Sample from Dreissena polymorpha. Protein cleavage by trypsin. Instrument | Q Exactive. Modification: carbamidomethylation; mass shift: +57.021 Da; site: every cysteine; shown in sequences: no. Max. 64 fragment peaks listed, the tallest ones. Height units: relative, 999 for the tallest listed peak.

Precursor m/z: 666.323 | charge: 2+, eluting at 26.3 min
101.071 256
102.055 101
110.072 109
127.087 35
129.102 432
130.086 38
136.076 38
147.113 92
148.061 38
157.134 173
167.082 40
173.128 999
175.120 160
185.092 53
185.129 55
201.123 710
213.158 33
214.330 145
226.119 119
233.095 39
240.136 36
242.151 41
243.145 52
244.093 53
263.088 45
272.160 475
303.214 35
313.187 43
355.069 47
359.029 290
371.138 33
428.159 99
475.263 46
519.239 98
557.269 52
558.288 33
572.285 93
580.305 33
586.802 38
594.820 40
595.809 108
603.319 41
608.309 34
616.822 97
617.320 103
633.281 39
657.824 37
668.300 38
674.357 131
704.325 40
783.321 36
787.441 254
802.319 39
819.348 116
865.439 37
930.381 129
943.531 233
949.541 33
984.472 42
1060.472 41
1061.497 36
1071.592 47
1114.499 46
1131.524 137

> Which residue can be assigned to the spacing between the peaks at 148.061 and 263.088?
The residue mass of aspartate (D) is 115.027, which matches the gap of 115.027.

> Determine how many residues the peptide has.
Length: 12 residues.

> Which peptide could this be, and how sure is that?
TVALQDANKQDE
Confidence: high
Close rivals: none

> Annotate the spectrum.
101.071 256 imm. Q
102.055 101 imm. E
110.072 109 ?
127.087 35 ?
129.102 432 ?
130.086 38 ?
136.076 38 ?
147.113 92 ?
148.061 38 y1
157.134 173 AL-CO internal
167.082 40 ?
173.128 999 a2
175.120 160 ?
185.092 53 ?
185.129 55 AL internal
201.123 710 b2
213.158 33 ?
214.330 145 ?
226.119 119 ?
233.095 39 ?
240.136 36 ?
242.151 41 LQ internal
243.145 52 NK internal
244.093 53 QD internal
263.088 45 y2
272.160 475 b3
303.214 35 ?
313.187 43 ALQ internal
355.069 47 ?
359.029 290 ?
371.138 33 ?
428.159 99 ?
475.263 46 ?
519.239 98 y4
557.269 52 y10-H2O²⁺
558.288 33 ?
572.285 93 ?
580.305 33 ?
586.802 38 ?
594.820 40 ?
595.809 108 ?
603.319 41 ?
608.309 34 ?
616.822 97 ?
617.320 103 ?
633.281 39 y5
657.824 37 ?
668.300 38 ?
674.357 131 ?
704.325 40 y6
783.321 36 ?
787.441 254 ?
802.319 39 y7-NH3
819.348 116 y7
865.439 37 ?
930.381 129 y8-NH3
943.531 233 ?
949.541 33 ?
984.472 42 ?
1060.472 41 ?
1061.497 36 ?
1071.592 47 ?
1114.499 46 y10-NH3
1131.524 137 y10